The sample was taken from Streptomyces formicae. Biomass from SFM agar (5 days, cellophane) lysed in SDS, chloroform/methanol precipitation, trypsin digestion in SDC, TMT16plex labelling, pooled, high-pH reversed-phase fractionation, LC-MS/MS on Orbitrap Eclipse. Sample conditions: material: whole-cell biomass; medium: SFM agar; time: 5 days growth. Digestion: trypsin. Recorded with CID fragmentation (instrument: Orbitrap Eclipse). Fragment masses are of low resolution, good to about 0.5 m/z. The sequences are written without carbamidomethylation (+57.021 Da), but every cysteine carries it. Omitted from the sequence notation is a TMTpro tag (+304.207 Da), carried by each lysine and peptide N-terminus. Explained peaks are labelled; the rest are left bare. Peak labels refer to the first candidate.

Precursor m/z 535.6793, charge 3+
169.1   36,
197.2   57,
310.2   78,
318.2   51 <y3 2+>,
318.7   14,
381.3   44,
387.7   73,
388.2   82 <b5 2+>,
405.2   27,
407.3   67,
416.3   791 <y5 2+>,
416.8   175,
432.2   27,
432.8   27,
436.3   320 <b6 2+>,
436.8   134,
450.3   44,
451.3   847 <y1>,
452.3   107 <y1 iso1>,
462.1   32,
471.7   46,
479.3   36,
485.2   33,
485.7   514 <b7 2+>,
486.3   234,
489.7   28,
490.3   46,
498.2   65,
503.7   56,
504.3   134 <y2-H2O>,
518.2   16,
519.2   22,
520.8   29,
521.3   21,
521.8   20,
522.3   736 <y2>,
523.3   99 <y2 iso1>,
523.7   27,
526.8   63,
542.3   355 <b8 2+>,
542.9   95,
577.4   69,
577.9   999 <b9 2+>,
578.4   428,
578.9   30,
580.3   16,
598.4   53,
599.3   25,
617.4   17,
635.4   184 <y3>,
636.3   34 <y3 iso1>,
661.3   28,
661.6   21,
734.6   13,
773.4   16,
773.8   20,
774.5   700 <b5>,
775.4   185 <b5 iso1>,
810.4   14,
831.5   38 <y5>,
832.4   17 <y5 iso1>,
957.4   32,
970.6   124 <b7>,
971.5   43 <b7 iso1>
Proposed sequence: LGDALPVLAK (prob. 0.99)
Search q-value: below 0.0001
Source protein: 5-methyltetrahydropteroyltriglutamate--homocysteine methyltransferase (metE, A0A291QLD3)
Location: 256-265
Taxon: Streptomyces formicae
Order not shown by the fragments: L1-L5